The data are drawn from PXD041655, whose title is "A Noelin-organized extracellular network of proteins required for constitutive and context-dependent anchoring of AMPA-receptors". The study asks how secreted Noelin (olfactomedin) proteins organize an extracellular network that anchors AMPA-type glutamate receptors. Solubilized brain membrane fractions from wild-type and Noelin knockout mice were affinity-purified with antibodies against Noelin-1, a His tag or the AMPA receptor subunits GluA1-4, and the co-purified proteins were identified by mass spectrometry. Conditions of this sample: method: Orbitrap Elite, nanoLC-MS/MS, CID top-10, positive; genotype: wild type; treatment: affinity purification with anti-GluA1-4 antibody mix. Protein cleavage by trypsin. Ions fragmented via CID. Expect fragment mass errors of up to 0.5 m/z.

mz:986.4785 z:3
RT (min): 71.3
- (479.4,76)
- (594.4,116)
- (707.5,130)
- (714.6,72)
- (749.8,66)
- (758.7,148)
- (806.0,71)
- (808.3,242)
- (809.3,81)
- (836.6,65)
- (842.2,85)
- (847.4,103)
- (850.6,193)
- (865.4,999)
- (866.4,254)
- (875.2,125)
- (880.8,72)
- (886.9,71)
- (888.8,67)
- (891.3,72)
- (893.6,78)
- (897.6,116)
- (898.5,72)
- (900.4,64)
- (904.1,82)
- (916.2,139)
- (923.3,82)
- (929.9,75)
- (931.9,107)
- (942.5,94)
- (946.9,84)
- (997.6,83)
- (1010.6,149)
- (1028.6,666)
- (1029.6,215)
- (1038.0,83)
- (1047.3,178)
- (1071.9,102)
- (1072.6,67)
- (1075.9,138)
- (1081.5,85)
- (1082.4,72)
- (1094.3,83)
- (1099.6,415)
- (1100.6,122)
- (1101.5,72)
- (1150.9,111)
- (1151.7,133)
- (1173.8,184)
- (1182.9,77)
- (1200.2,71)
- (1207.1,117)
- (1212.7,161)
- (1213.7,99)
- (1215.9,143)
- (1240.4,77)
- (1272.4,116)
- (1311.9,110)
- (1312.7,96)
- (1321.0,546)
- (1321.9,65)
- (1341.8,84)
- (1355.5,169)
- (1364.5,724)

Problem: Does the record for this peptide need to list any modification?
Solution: No, none.

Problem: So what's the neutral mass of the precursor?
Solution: (m/z − 1.00728) × 3 = 2956.414 Da.

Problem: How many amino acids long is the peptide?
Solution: Length: 28 residues.

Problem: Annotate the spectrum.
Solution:
ion	m/z
y5	479.4
y6	594.4
y7	707.5
y9	865.4
y10	1028.6
y11	1099.6
y12	1212.7
y13	1341.8
y17²⁺	893.6
y23²⁺	1215.9
y24²⁺	1272.4
y25²⁺	1321.0
y25³⁺	880.8
y26²⁺	1364.5
b14²⁺	758.7
b17²⁺	929.9
b19²⁺	1047.3
b20²⁺	1075.9
b22²⁺	1182.9
b23²⁺	1240.4
y10-H2O	1010.6
b22-H2O²⁺	1173.8
y9 13C	866.4
y10 13C	1029.6
y11 13C	1100.6
y12 13C	1213.7

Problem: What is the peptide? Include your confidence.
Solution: MVSPIESAEDLSKQTEIAYGTLDSGSTK
Certainty: 99%

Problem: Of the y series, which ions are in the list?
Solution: y5, y6, y7, y9, y10, y11, y12, y13, y17, y23, y24, y25 and y26.